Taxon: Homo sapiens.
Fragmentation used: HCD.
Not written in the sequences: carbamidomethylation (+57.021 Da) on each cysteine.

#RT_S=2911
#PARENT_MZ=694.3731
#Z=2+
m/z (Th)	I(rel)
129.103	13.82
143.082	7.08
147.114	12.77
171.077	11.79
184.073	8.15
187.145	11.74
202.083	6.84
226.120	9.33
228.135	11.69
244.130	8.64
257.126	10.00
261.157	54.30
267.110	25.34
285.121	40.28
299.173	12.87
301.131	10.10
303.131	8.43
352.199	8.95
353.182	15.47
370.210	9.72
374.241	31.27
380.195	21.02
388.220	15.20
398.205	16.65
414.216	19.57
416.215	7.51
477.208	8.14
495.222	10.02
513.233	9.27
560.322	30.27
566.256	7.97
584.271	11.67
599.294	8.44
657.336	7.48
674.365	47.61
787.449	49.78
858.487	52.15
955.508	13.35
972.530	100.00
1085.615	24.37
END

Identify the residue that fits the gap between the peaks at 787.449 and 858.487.
The two peaks differ by 71.038; this matches alanine (A), residue mass 71.037.

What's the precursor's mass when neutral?
Using (m/z − 1.00728) × 2, the mass is 1386.732 Da.

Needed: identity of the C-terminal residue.
Lysine, written K.

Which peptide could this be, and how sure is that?
GGSTLNALNWLNK
Assignment confidence: almost certain

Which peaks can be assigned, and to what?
{"y1-H2O": 129.103, "y1": 147.114, "b3-H2O": 184.073, "b3": 202.083, "int. LN": 228.135, "y2-NH3": 244.130, "y2": 261.157, "b4-H2O": 285.121, "int. LNA": 299.173, "int. NW": 301.131, "b4": 303.131, "y3": 374.241, "a5": 388.220, "b5-H2O": 398.205, "int. LNW": 414.216, "b5": 416.215, "b6-NH3": 513.233, "y4": 560.322, "b7-NH3": 584.271, "y5-NH3": 657.336, "y5": 674.365, "y6": 787.449, "y7": 858.487, "y8-NH3": 955.508, "y8": 972.530, "y9": 1085.615}